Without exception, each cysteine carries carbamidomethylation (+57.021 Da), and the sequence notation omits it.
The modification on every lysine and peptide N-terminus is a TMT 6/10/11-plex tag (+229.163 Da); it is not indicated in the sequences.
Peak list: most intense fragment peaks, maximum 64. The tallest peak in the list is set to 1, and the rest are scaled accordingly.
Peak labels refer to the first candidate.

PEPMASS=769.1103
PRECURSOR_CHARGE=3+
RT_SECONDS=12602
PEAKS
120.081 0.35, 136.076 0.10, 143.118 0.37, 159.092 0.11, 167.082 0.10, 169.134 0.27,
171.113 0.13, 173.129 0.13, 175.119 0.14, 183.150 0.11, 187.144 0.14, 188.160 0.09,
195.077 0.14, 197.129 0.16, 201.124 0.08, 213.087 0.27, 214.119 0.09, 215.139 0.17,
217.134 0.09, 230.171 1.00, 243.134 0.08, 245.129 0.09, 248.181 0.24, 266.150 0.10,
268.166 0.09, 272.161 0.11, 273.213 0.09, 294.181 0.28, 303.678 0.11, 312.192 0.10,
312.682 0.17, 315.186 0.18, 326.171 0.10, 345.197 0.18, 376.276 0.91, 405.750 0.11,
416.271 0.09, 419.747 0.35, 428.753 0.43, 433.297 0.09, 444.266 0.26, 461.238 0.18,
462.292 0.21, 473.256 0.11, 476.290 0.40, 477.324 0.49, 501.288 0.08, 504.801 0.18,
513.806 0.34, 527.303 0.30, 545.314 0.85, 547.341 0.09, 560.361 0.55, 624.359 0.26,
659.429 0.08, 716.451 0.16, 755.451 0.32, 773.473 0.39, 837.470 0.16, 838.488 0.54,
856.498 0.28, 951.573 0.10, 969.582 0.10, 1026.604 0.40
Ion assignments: 376.276 = y1, 477.324 = y2, 624.359 = y3, 312.682 = y3++, 837.470 = y6, 345.197 = b1, 444.266 = b2, 545.314 = b3, 755.451 = b5, 856.498 = b6, 969.582 = b7, 1026.604 = b8, 560.361 = y3-CH4SO, 303.678 = y3-H2O++, 659.429 = y4-CH4SO, 716.451 = y5-CH4SO, 773.473 = y6-CH4SO, 527.303 = b3-H2O, 838.488 = b6-H2O, 951.573 = b7-H2O, 416.271 = a2, 214.119 = VGG internal, 272.161 = TLG internal, 294.181 = TPL-H2O internal, 312.192 = TPL internal, 230.171 = intact tag
Possible peptides:
* DVTPLTLGIETVGGVM(ox)TK [99%]
Elemental formula: C96[13C]8H179N21[15N]2O32S
Calculated monoisotopic mass: 2304.3016 Da
Precursor mass error: +3.2 ppm
Explained intensity: 56%
Backbone bonds with an ion: 11 of 17
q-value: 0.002
Source protein: Heat shock protein 70 (EMIHUDRAFT_442092, R1F8P6)
Species: Emiliania huxleyi
Measured neutral mass: 2304.309 Da

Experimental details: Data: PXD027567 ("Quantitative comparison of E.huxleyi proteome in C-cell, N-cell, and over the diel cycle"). The sample under study is from Emiliania huxleyi. The sample was digested using trypsin. Run on Q Exactive HF, fragmented with HCD.